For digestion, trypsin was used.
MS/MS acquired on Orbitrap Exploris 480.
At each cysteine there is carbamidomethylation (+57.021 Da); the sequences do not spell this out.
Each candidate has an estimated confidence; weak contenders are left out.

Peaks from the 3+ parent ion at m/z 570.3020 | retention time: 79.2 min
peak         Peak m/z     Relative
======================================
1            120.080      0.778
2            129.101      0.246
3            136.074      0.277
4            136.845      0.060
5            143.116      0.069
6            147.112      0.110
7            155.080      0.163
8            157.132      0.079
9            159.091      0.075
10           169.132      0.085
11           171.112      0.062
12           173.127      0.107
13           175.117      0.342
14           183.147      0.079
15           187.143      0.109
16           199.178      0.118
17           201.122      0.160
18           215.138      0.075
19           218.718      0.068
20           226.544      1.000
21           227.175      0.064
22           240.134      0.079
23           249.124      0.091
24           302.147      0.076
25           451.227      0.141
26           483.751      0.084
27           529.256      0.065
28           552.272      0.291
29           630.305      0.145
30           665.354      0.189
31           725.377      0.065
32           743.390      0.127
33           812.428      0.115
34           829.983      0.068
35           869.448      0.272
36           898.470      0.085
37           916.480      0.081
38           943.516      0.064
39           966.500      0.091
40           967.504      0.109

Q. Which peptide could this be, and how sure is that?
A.
1. GDEKVTIPGFLTFER [almost certain]

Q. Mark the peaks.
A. y1 175.12; y3 451.23; y4 552.27; y5 665.35; y6 812.43; y7 869.45; y8 966.50; y8(2+) 483.75; b5 529.26; b6 630.31; b7 743.39; b7-18 725.38; PG internal 155.08; VT-28 internal 173.13; TI-28 internal 187.14; VT internal 201.12; TI internal 215.14; TF internal 249.12; PGF internal 302.15; immonium F 120.08; y8+i 967.50

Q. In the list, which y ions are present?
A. y1, y3, y4, y5, y6, y7 and y8.